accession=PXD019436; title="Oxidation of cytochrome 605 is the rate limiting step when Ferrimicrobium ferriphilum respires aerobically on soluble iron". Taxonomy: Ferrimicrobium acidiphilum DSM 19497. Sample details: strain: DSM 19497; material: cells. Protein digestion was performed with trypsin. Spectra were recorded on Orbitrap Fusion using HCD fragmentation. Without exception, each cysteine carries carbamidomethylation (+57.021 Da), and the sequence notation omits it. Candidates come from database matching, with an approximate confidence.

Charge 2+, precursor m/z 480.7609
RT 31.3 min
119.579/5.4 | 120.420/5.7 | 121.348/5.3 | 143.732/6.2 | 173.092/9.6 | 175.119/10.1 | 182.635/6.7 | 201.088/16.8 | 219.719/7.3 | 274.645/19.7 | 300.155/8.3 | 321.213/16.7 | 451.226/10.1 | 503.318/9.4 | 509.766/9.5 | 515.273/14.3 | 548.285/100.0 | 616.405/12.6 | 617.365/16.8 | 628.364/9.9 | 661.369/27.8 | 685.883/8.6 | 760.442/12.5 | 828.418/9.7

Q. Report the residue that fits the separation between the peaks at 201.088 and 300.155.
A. Observed difference: 99.067. Matching residue: valine (V). Residue mass: 99.068.

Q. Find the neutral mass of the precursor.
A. Result 959.507 Da; calc: (m/z − 1.00728) × 2.

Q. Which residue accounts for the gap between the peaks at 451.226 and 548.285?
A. The distance between the peaks is 97.059, which fits the residue mass of proline (P), 97.053.

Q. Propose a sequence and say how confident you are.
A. {"EAVLPFQ[Deamidated]R": "very likely"}

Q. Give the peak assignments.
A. y(4) (548.285), y(5) (661.369), y(4)(2+) (274.645), b(2) (201.088), y(6) (760.442), y(3) (451.226), y(1) (175.119), a(2) (173.092), b(3) (300.155)

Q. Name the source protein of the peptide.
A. Carbamoyl phosphate synthase large chain (carB, A0A0D8FSU5), residues 908 to 915.